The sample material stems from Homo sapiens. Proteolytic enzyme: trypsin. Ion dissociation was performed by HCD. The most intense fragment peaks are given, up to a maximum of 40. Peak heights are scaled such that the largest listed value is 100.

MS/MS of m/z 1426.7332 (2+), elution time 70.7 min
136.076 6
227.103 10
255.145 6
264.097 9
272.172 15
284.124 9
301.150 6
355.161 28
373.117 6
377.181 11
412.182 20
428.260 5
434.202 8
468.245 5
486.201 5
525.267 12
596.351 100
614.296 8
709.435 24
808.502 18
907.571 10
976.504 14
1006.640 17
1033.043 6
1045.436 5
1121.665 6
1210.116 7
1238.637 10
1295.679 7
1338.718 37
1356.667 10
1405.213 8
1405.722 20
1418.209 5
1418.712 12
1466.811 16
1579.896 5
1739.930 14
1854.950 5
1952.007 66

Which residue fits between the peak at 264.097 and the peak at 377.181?
A residue mass of 113.084, that of leucine or isoleucine (L/I), matches the observed gap of 113.084.

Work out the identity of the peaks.
y6: 596.351
y18: 1952.007
y13: 1338.718
internal PEQ: 355.161
y7: 709.435
internal GPEQ: 412.182
y8: 808.502
y10: 1006.640
y14: 1466.811
y2: 272.172
y16: 1739.930
y18(2+): 976.504
precursor-NH3(2+) isotope: 1418.712
b3: 377.181
internal PE: 227.103
y9: 907.571
y23(2+): 1238.637
b2: 264.097
internal GPE: 284.124
internal PDC[Carbamidomethyl]LK: 614.296
b4: 434.202
y22(2+): 1210.116
y2-NH3: 255.145
y11: 1121.665
immonium Y: 136.076
y19(2+): 1033.043
internal PDC[Carbamidomethyl]: 373.117
y17: 1854.950
precursor-NH3(2+): 1418.209
y4: 428.260
internal PEQL: 468.245
y15: 1579.896
internal LPDC[Carbamidomethyl]: 486.201

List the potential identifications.
1) [Carbamyl]-GYLGPEQLPDC[Carbamidomethyl]LKGC[Carbamidomethyl]DVVVIPAGVPR (99%)

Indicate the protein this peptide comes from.
Malate dehydrogenase, mitochondrial (MDH2, P40926), residues 79 to 104.

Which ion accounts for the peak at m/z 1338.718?
m/z 1338.718 is assigned as y13, that is, the last 13 residues (GCDVVVIPAGVPR), charge 1+.

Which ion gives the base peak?
That's y6 at m/z 596.351, in other words the last 6 residues (PAGVPR), charge 1+.

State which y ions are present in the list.
y2, y4, y6, y7, y8, y9, y10, y11, y13, y14, y15, y16, y17, y18, y19, y22 and y23.